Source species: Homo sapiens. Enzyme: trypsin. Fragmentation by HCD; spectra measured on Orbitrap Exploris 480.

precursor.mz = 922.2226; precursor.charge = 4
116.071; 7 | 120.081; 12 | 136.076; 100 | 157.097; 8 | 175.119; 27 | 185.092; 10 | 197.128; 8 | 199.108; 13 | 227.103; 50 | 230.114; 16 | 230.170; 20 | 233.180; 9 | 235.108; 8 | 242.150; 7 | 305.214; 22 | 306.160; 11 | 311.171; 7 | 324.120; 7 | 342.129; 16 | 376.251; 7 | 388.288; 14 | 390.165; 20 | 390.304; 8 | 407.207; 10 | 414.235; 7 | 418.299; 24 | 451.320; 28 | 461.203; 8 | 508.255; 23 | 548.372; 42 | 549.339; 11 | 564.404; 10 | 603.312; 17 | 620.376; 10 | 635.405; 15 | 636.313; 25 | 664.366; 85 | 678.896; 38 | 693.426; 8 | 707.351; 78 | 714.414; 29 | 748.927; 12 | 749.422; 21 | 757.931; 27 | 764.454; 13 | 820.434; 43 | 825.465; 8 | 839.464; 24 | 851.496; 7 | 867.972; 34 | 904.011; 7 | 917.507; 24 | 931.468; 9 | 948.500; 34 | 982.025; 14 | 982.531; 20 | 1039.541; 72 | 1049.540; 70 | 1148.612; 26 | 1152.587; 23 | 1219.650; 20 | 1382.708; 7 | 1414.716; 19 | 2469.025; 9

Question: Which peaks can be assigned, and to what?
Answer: Y immonium 136.076, internal-GV 157.097, y1 175.119, internal-PE-CO 199.108, internal-PE 227.103, internal-TQ 230.114, internal-YA 235.108, internal-QL 242.150, tag ion 305.214, y2 306.160, internal-EDP-H2O 324.120, internal-EDP 342.129, internal-PEY 390.165, a1 390.304, y3 407.207, internal-TQLA 414.235, b1 418.299, internal-PEYA 461.203, y4 508.255, b2 549.339, y5 636.313, b3 664.366, b6^2 678.896, internal-PYK(+304.21) 693.426, y6 707.351, b7^2 714.414, b8-H2O^2 748.927, b8-NH3^2 749.422, b8^2 757.931, y7 820.434, b9^2 839.464, internal-PYK(+304.21)AS 851.496, b10^2 867.972, b11^2 917.507, y8-NH3 931.468, y8 948.500, b12^2 982.025, b12^2+i 982.531, b13^2 1039.541, y9 1049.540, y10 1148.612, b15^2 1152.587, y11 1219.650, y12 1382.708

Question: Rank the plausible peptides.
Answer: (+304.21)-IMDPYK(+304.21)ASYGVEDPEYAVTQLAQTTMR (0.99)

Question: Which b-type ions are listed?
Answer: b1, b2, b3, b6, b7, b8, b9, b10, b11, b12, b13 and b15.

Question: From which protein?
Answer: Stomatin-like protein 2, mitochondrial (STOML2, Q9UJZ1), residues 109 to 135.

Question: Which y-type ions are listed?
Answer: y1, y2, y3, y4, y5, y6, y7, y8, y9, y10, y11 and y12.